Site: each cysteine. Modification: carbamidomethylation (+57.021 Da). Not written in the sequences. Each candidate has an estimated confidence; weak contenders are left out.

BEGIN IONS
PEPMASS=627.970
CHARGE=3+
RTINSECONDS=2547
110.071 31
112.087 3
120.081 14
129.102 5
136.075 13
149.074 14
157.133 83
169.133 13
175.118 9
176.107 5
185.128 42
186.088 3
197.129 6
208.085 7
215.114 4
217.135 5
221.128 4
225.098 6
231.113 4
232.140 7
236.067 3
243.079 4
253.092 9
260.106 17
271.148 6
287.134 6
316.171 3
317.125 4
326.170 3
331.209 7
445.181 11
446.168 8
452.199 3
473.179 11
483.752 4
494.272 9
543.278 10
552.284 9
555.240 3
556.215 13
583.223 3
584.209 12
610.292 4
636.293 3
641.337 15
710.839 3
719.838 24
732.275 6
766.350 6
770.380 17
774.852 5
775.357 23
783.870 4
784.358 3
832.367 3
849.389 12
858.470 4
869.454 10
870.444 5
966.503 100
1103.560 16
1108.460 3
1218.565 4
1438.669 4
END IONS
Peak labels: [(110.07, "imm. H"), (112.09, "imm. R-NH3"), (120.08, "imm. F"), (136.08, "imm. Y"), (157.13, "a2"), (169.13, "internal PV-CO"), (175.12, "y1"), (185.13, "b2"), (186.09, "internal QG"), (197.13, "internal PV"), (215.11, "y2-NH3"), (225.10, "internal DH-CO"), (232.14, "y2"), (253.09, "internal DH"), (260.11, "internal MQ"), (316.17, "b3"), (317.13, "internal MQG"), (326.17, "internal PVE"), (331.21, "y3"), (473.18, "internal GYDH"), (483.75, "y8(2+)"), (494.27, "y4"), (543.28, "y9-H2O(2+)"), (552.28, "y9(2+)"), (641.34, "y5"), (710.84, "y12-H2O(2+)"), (719.84, "y12(2+)"), (770.38, "y6"), (775.36, "y13-NH3(2+)"), (783.87, "y13(2+)"), (849.39, "y14(2+)"), (869.45, "y7"), (966.50, "y8"), (1103.56, "y9"), (1438.67, "y12")]
Rank 1: ALMQGYDHPVEFYVGR
Match probability: 99%
Chemical formula: C86H124N22O24S | Bonds covered: 12 of 15 | Measured neutral mass: 1880.888 Da | Order taken from the database: A1-L2, G5-D7

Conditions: Enzyme used for proteolysis: trypsin. Recorded with HCD fragmentation (instrument: Q Exactive).